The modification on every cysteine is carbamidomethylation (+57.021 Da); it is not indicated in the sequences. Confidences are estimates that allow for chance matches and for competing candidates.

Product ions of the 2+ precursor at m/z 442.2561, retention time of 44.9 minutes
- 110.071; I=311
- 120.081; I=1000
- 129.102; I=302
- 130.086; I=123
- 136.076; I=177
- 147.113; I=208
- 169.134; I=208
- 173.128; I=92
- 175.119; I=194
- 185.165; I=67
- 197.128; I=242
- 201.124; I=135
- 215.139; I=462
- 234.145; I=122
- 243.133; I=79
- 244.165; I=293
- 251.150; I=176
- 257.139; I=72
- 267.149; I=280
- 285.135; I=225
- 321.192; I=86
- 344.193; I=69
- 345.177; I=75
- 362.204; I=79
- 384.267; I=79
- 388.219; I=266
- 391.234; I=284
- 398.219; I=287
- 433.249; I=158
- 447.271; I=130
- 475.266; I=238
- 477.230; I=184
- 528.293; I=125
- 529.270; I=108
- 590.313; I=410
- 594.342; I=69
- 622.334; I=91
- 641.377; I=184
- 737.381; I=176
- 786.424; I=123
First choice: EILHFPK
Probability correct: 99%
Other candidates: none in contention
Chemical formula: C43H66N10O10 | Calculated monoisotopic mass: 882.4963 Da | Explained intensity: 59% | Backbone bonds with an ion: 5 of 6 | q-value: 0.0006 | Source protein: E3 ubiquitin-protein ligase TRIM32 (Trim32, Q8CH72) | Residues: 600-606 | Measured neutral mass: 882.498 Da | Order taken from the database: E1-I2
Peak identities:
- 110.071; I=311 = H immonium
- 120.081; I=1000 = F immonium
- 129.102; I=302 = y1-H2O
- 130.086; I=123 = y1-NH3
- 136.076; I=177 = ?
- 147.113; I=208 = y1
- 169.134; I=208 = ?
- 173.128; I=92 = ?
- 175.119; I=194 = ?
- 185.165; I=67 = ?
- 197.128; I=242 = ?
- 201.124; I=135 = ?
- 215.139; I=462 = a2
- 234.145; I=122 = ?
- 243.133; I=79 = b2
- 244.165; I=293 = y2
- 251.150; I=176 = internal LH
- 257.139; I=72 = internal HF-CO
- 267.149; I=280 = ?
- 285.135; I=225 = internal HF
- 321.192; I=86 = y5^2+
- 344.193; I=69 = ?
- 345.177; I=75 = ?
- 362.204; I=79 = ?
- 384.267; I=79 = ?
- 388.219; I=266 = ?
- 391.234; I=284 = y3
- 398.219; I=287 = internal LHF
- 433.249; I=158 = precursor-H2O^2+
- 447.271; I=130 = ?
- 475.266; I=238 = b4-H2O
- 477.230; I=184 = ?
- 528.293; I=125 = y4
- 529.270; I=108 = ?
- 590.313; I=410 = ?
- 594.342; I=69 = ?
- 622.334; I=91 = b5-H2O
- 641.377; I=184 = y5
- 737.381; I=176 = ?
- 786.424; I=123 = ?
Further peaks fit a co-eluting peptide: FFIDQSK (2+, m/z 442.73): y2 234.145, y3 362.204, y4 477.230, y5 590.313, y6 737.381

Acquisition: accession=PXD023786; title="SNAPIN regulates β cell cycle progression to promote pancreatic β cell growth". Sampled organism(s): Mus musculus. Experimental condition: strain: Min6; material: pancreatic beta cell line cells; treatment: anti-Flag pull-down; extract: Flag immunoprecipitation eluate. The peptides come from proteins digested with trypsin. Note that the data were acquired on Orbitrap Fusion Lumos with HCD fragmentation.